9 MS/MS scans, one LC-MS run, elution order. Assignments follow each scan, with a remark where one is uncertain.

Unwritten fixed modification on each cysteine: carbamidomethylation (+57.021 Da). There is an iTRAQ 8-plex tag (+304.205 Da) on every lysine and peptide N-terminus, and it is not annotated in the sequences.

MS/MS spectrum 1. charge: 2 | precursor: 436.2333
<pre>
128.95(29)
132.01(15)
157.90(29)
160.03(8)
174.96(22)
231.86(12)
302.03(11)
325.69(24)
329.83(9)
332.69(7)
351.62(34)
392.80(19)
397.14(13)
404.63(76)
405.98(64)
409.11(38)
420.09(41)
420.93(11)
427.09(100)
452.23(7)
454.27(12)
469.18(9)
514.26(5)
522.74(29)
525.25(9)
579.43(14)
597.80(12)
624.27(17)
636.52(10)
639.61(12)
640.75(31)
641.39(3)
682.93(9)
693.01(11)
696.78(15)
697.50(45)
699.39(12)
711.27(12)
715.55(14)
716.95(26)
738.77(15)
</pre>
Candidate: unknown
Neutral mass: 870.452 Da

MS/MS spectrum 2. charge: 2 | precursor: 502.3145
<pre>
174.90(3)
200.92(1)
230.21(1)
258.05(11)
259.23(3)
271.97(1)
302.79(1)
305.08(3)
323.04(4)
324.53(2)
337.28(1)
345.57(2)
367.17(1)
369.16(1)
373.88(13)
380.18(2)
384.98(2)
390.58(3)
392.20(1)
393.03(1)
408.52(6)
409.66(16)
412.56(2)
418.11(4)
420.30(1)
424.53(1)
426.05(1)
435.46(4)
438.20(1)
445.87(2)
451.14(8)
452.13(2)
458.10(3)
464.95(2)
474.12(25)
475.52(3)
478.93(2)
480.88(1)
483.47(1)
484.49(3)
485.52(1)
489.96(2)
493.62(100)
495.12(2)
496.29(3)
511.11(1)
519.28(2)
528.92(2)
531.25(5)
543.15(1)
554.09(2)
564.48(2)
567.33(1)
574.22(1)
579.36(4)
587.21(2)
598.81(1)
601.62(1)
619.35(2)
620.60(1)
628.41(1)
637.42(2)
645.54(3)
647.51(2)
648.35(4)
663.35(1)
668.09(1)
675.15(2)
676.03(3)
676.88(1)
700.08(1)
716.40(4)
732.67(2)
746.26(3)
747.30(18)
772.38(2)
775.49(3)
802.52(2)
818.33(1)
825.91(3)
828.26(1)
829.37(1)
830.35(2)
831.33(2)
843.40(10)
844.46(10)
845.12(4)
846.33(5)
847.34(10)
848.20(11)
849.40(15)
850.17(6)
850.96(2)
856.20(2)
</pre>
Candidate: not identified
Neutral mass: 1002.614 Da

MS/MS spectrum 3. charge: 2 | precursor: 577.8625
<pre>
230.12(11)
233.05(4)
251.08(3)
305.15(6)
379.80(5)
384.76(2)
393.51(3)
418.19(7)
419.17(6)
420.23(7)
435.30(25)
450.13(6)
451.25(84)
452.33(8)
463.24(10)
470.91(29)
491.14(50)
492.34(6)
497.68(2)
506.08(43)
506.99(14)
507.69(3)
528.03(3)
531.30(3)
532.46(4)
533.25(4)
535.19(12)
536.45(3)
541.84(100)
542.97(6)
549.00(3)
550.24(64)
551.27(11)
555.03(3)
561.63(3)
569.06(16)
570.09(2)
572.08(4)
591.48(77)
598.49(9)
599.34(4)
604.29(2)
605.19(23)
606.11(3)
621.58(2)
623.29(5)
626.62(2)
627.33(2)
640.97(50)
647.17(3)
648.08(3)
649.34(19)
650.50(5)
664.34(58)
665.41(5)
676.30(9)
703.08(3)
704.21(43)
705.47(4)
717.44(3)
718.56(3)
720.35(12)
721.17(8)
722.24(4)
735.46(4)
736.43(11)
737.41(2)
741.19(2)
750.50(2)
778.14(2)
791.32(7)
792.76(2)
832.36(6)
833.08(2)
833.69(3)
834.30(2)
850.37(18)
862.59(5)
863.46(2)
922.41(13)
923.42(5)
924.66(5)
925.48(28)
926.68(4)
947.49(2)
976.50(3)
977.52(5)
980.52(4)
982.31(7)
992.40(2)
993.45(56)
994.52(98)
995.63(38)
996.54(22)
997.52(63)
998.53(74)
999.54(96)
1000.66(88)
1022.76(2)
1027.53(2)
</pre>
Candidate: unassigned
Neutral mass: 1153.710 Da

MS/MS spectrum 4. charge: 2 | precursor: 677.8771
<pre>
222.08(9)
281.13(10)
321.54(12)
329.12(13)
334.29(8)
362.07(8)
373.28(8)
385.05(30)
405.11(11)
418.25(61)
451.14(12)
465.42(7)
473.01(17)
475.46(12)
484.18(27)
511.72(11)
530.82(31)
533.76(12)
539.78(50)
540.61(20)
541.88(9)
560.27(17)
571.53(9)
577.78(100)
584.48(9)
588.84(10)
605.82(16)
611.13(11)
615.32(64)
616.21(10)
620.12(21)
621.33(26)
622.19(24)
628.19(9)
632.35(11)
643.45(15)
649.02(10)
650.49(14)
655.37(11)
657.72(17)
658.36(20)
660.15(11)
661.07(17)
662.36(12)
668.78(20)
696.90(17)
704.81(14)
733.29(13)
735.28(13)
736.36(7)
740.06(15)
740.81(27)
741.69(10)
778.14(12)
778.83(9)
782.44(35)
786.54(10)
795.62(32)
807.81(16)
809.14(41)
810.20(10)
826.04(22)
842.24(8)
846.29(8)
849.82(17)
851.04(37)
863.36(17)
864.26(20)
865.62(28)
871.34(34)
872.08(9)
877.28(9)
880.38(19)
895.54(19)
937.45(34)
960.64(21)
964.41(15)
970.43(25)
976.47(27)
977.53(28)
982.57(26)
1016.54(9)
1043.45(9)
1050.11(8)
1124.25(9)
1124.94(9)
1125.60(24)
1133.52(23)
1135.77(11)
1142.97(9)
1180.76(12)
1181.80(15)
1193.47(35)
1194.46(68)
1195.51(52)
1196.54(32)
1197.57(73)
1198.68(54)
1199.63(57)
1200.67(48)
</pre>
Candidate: GIFCISPTR (prob. 80%)
Neutral mass: 1353.740 Da
Ion assignments: 782.44 b4 | 982.57 b6 | 668.78 p-H2O++ | 880.38 y7 | 895.54 b5 | 733.29 y6 | 1180.76 b8 | 475.46 b2 | 362.07 b1 | 334.29 a1 | 373.28 y3

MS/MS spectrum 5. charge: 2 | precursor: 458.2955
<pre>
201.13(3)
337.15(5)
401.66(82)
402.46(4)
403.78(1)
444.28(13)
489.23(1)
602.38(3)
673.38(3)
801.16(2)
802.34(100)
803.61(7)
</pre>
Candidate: unidentified
Neutral mass: 914.576 Da

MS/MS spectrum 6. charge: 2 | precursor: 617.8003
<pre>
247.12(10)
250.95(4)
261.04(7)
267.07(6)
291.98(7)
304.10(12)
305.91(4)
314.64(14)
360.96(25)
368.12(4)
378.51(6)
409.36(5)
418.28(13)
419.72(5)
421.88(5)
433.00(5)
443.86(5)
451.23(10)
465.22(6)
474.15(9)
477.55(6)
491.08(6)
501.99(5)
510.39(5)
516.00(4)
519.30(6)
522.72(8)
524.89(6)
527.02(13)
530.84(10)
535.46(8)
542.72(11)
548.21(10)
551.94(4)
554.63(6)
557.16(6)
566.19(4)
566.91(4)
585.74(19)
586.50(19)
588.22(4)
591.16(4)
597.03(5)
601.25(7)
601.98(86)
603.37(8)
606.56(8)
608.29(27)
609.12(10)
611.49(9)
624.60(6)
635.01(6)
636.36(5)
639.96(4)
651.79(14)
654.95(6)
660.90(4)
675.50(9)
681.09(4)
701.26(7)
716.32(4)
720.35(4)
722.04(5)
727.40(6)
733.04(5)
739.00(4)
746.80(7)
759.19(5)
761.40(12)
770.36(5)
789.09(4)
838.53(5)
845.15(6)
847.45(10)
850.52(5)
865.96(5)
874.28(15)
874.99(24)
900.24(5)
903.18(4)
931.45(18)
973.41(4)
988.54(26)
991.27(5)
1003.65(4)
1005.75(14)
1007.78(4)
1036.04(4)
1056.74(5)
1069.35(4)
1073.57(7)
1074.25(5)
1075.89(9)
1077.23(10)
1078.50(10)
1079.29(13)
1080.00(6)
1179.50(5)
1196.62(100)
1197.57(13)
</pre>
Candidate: no peptide assigned
Neutral mass: 1233.586 Da

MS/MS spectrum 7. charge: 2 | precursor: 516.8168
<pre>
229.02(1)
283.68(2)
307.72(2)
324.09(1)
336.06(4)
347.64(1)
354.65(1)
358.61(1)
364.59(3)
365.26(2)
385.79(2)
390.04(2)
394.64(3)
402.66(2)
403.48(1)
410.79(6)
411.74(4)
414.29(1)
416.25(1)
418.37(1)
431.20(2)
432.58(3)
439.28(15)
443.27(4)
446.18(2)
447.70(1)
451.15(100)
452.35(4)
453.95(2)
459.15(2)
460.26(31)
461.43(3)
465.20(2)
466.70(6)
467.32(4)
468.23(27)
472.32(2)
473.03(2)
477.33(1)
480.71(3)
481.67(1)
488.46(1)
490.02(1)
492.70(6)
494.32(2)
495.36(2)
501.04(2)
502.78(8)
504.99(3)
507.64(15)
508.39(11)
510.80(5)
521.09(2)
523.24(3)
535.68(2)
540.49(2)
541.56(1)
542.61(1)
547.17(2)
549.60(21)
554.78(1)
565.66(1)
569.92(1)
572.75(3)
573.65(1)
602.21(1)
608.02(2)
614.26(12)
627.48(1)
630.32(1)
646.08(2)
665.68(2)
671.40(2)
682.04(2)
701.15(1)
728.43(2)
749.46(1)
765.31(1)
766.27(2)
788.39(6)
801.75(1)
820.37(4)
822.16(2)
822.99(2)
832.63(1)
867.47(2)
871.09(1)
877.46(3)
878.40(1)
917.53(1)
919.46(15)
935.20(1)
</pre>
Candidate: not identified
Neutral mass: 1031.619 Da

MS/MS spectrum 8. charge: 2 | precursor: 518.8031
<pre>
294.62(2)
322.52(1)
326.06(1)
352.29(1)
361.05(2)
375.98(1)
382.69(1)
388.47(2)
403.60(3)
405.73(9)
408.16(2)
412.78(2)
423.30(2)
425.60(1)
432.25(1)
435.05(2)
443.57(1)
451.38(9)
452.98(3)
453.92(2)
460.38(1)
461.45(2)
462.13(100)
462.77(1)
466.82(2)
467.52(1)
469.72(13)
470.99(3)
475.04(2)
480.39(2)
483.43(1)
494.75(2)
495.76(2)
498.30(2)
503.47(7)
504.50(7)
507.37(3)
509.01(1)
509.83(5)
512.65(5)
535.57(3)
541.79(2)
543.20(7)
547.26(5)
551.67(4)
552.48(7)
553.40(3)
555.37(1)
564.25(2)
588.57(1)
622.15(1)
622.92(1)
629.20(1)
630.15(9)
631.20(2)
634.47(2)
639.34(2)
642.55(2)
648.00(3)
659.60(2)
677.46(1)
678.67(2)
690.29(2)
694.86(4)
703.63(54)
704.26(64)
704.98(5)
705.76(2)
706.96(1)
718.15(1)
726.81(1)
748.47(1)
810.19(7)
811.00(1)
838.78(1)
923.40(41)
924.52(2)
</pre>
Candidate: no peptide assigned
Neutral mass: 1035.592 Da

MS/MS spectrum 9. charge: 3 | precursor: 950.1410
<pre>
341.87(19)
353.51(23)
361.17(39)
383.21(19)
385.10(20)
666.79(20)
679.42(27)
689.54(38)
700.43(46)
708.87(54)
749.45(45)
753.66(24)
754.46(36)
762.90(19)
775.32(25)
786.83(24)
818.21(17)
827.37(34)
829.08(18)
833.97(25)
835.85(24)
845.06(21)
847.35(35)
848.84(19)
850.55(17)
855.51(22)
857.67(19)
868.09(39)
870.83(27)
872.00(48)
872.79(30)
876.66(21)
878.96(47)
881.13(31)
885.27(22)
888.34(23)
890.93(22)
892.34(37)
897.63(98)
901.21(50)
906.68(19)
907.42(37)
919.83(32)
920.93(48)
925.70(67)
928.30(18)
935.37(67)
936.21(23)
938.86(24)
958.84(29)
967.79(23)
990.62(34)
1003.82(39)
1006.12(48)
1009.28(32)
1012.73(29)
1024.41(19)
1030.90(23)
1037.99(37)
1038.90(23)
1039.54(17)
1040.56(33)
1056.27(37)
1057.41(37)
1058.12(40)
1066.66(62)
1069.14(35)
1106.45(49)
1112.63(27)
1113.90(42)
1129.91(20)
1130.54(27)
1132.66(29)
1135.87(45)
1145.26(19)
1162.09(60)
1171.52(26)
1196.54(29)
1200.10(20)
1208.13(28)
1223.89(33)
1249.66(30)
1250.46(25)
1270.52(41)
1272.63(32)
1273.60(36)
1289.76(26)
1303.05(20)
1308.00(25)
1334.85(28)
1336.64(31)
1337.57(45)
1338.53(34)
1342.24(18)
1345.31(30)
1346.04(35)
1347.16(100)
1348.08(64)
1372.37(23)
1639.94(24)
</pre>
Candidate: unassigned
Neutral mass: 2847.401 Da

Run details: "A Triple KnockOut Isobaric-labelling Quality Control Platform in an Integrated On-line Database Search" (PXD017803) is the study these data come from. The sample was taken from Saccharomyces cerevisiae. Yeast digests labelled with TMTpro following the SL-TMT protocol; analysed on Orbitrap Fusion/Fusion Lumos by real-time search SPS-MS3 or high-resolution MS2. Cleavage enzyme: trypsin. Spectra were acquired by CID fragmentation. MS2 resolution: low (0.5 m/z tolerance).